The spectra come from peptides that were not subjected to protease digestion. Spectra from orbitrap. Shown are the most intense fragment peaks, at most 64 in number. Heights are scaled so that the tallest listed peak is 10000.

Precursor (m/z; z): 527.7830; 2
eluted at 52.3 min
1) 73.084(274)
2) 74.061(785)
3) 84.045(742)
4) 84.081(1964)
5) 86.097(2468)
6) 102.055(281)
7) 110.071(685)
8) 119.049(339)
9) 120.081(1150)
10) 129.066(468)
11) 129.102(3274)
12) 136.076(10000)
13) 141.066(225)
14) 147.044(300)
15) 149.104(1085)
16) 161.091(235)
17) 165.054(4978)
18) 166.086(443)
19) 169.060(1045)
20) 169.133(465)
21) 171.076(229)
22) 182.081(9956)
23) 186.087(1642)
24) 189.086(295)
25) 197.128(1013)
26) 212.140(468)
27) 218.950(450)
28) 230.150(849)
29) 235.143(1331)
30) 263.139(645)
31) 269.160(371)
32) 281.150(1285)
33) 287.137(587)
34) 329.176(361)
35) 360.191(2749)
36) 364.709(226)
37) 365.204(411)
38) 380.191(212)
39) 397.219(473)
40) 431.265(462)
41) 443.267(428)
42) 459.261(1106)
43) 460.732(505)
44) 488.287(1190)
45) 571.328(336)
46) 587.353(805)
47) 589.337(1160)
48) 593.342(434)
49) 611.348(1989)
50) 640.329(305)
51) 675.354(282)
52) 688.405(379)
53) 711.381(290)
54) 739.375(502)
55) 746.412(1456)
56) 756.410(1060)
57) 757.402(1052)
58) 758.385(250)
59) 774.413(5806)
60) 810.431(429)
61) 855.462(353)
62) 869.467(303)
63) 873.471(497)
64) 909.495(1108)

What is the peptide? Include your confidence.
1. GQTKPVYVY [almost certain, 99%]

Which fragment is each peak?
- 74.06: imm(T)
- 84.05: imm(Q-NH3)
- 84.08: imm(K-NH3)
- 136.08: imm(Y)
- 169.06: b2-NH3
- 169.13: PV-CO internal
- 182.08: y1
- 186.09: b2
- 197.13: PV internal
- 212.14: TK-H2O internal
- 230.15: TK internal
- 263.14: y2-H2O
- 281.15: y2
- 287.14: b3
- 360.19: PVY internal
- 397.22: b4-H2O
- 459.26: PVYV internal
- 488.29: KPVY internal
- 593.34: b6-H2O
- 611.35: b6
- 640.33: y5
- 756.41: b7-H2O
- 757.40: b7-NH3
- 774.41: b7
- 855.46: b8-H2O
- 869.47: y7
- 873.47: b8

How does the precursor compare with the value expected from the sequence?
Expected m/z 527.7820; deviation +1.8 ppm.

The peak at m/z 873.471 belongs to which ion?
m/z 873.471: b8, the first 8 residues (GQTKPVYV), charge 1+.